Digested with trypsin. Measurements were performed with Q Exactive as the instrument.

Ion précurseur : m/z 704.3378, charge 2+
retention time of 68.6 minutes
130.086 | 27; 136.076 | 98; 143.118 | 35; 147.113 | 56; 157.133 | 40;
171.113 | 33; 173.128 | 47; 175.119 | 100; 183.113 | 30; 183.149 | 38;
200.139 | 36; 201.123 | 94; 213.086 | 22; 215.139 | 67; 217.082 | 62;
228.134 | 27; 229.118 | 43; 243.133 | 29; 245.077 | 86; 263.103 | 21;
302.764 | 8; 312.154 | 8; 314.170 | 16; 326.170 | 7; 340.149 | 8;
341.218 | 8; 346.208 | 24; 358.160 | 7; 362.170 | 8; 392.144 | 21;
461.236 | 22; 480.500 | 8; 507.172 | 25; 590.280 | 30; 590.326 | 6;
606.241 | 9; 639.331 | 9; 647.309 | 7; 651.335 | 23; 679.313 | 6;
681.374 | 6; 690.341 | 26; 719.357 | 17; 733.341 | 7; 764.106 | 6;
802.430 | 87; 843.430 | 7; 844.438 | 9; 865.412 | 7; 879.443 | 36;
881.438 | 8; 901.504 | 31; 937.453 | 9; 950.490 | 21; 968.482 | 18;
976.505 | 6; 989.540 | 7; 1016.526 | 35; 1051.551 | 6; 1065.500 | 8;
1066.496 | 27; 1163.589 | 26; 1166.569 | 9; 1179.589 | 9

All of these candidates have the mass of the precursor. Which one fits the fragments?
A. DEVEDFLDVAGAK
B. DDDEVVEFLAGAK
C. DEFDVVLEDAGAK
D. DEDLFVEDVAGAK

C - DEFDVVLEDAGAK. b and y ions that find a matching peak: 4 for A, 2 for B, 12 for C and 4 for D.

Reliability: near certain, 99%
Identified fragments: 130.09 [y1-NH3]; 147.11 [y1]; 200.14 [y2-H2O]; 201.12 [y2-NH3]; 217.08 [a2]; 245.08 [b2]; 314.17 [internal DVV]; 340.15 [internal LED-H2O]; 346.21 [y4]; 358.16 [internal LED]; 362.17 [internal FDV]; 392.14 [b3]; 461.24 [y5]; 507.17 [b4]; 590.28 [y6]; 606.24 [b5]; 802.43 [y8]; 901.50 [y9]; 1016.53 [y10]; 1163.59 [y11]